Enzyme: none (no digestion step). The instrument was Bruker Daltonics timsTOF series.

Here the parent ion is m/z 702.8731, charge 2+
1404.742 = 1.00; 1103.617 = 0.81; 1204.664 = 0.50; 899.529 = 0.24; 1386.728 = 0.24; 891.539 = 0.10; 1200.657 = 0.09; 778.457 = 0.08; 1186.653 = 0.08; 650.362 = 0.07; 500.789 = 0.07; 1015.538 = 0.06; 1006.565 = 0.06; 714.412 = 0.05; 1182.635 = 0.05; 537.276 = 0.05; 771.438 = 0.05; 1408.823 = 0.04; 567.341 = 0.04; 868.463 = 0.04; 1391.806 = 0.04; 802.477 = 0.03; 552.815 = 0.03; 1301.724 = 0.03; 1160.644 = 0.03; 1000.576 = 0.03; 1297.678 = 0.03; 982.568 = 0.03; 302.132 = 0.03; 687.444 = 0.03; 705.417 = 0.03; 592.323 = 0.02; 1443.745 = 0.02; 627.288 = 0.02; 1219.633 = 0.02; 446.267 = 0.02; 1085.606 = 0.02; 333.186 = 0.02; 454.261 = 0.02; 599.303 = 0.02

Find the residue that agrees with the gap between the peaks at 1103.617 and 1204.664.
The distance between the peaks is 101.047, which fits the residue mass of threonine (T), 101.048.

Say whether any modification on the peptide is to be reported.
No, none.

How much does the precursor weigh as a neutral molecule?
1403.732 Da [(m/z − 1.00728) × 2].

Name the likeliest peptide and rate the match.
AETPDIKLFGKW
Reliability: 0.99

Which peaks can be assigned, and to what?
y2 = 333.19; y4 = 537.28; y5 = 650.36; y6 = 778.46; y7 = 891.54; y7++ = 446.27; y8 = 1006.57; y9 = 1103.62; y10 = 1204.66; b3 = 302.13; b6 = 627.29; b8 = 868.46; b9 = 1015.54; b11 = 1200.66; y9-H2O = 1085.61; y10-H2O = 1186.65; b11-H2O = 1182.64; b11-NH3++ = 592.32; a6 = 599.30; prec = 1404.74; int. PDIK = 454.26; int. PDIKL = 567.34; int. PDIKLF = 714.41

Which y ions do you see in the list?
y2, y4, y5, y6, y7, y8, y9 and y10.

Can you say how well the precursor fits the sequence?
Calculated m/z: 702.8797; error: -9.4 ppm.

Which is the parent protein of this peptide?
Small ribosomal subunit protein uS7 (RPS5, P46782), residues 12 to 23.

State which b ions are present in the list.
b3, b6, b8, b9 and b11.